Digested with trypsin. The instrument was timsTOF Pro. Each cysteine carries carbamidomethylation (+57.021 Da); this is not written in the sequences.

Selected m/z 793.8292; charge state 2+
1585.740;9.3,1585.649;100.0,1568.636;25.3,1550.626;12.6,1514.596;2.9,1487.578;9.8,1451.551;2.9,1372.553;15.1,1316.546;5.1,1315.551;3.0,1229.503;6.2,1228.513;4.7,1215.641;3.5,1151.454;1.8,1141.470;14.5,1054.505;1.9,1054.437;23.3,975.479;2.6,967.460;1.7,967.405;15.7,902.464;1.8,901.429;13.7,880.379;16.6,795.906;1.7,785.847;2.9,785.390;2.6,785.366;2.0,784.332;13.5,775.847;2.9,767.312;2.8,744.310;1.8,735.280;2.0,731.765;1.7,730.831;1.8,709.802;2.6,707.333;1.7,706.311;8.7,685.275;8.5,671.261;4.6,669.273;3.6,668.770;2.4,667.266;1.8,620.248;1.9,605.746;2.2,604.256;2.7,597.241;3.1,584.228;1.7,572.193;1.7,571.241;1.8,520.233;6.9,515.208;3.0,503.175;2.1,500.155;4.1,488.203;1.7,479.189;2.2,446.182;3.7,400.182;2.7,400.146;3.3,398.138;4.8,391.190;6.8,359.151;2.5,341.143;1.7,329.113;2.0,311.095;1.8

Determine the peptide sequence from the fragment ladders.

Neutral precursor mass: 1585.644 Da, from m/z 793.8292 at charge 2+.

y ladder (C-terminus first), start = water + proton (19.018):
y 391.190: +372.172 = maybe W + W
y 520.233: +129.043 = E
y 706.311: +186.078 = W
y 880.379: +174.068 = maybe S + S
y 967.405: +87.026 = S
y 1054.437: +87.032 = S
y 1141.470: +87.033 = S
y 1228.513: +87.043 = S
y 1372.553: +144.040 = a gap consistent with G + S
y 1487.578: +115.025 = D
From the last y ion to the intact peptide (MH+): 99.07 = V

b series (read from the N-terminus; start 1.007, a proton):
b 359.151: +358.144 = a gap of unknown composition
b 446.182: +87.031 = S
b 620.248: +174.066 = maybe S + S

Sequence with mass gaps: VD(144.040 Da)SSSS(174.068 Da)WE(372.172 Da).

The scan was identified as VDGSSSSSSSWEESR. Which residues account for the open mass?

144.040: GS, 144.053 by calculation
174.068: SS, 174.064 by calculation
372.172: ESR, 372.176 by calculation
Calculated mass 1585.649 Da; observed 1585.644 Da.

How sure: firm
Assigned peaks:
1054.437 → y9
880.379 → y7
967.405 → y8
1372.553 → y13
1141.470 → y10
1487.578 → y14
706.311 → y5
520.233 → y4
391.190 → y3
1228.513 → y11
446.182 → b5
515.208 → b6-H2O
359.151 → b4
605.746 → y11-H2O++
735.280 → y14-H2O++
620.248 → b7
571.241 → y10++
341.143 → b4-H2O